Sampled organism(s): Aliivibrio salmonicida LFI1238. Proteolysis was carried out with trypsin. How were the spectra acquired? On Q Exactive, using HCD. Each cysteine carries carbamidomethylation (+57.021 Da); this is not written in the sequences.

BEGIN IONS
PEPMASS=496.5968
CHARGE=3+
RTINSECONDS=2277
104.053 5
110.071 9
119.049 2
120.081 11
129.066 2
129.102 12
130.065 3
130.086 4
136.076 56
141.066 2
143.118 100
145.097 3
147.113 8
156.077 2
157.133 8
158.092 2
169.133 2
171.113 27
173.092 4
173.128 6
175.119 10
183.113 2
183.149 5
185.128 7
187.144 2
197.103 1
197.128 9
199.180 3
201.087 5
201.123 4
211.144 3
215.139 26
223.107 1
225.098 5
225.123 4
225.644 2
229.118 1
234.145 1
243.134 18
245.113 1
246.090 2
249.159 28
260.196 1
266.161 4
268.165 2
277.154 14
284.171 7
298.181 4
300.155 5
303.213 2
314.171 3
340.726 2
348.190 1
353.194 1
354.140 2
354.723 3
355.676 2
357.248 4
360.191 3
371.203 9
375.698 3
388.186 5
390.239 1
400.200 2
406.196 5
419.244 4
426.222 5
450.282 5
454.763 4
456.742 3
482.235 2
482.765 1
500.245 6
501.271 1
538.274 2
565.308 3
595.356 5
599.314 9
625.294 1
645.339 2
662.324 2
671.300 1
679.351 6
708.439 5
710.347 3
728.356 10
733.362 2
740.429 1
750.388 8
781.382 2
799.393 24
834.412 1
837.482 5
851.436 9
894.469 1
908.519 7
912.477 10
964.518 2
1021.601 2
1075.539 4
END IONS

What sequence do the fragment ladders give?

The precursor appears at m/z 496.5968 with charge 3+; its neutral mass is 1486.769 Da.

Start at 19.018 (water plus a proton) and follow the y series from the C-terminus:
y1 147.113: +128.095 = K
y2 284.171: +137.058 = H
y3 371.203: +87.032 = S
y4 500.245: +129.042 = E
y5 599.314: +99.069 = V
y6 728.356: +129.042 = E
y7 799.393: +71.037 = A
y8 912.477: +113.084 = L/I
y9 1075.539: +163.062 = Y
Gap between the last y ion and the whole peptide (MH+): 412.24 = a gap of unknown composition

In the b series, reading runs from the N-terminus and begins at a proton (1.007):
b2 171.113: +170.106 = a gap consistent with A + V, or G + L/I
b3 300.155: +129.042 = E

Between the cleavages of b 300.155 and y 1075.539, by the precursor mass: 113.09 = L/I

Sequence with mass gaps: <170.106>ELYLAEVESHK. Read L as L or I.

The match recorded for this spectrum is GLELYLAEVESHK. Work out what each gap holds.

170.106 Da is GL, whose residues add up to 170.106.
Total: 1486.767 Da calculated, 1486.769 Da from the precursor.

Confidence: very high, 99%
Fragment assignments:
a2: 143.118
immonium Y: 136.076
internal LY-CO: 249.159
b2: 171.113
internal LE-CO: 215.139
y7: 799.393
internal LE: 243.134
internal LY: 277.154
y1-H2O: 129.102
y6: 728.356
y8: 912.477
y3: 371.203
y5: 599.314
immonium H: 110.071
internal LA-CO: 157.133
y1: 147.113
y2: 284.171
internal LA: 185.128
y4: 500.245
internal AE: 201.087
internal ELY-H2O: 388.186
internal ELY: 406.196
internal SH: 225.098
b3: 300.155
internal EV-CO: 201.123
y2-H2O: 266.161
internal AE-CO: 173.092
y1-NH3: 130.086
y9: 1075.539
internal LE-H2O: 225.123
internal LAE: 314.171
y8²⁺: 456.742
y6-H2O: 710.347
y7-H2O: 781.382
y4-H2O: 482.235
y9²⁺: 538.274
y7²⁺: 400.200
y6-H2O²⁺: 355.676
internal ESH: 354.140
internal YLA: 348.190
internal LYL: 390.239
internal EV: 229.118
y8-H2O: 894.469
y3-H2O: 353.194
internal SH-CO: 197.103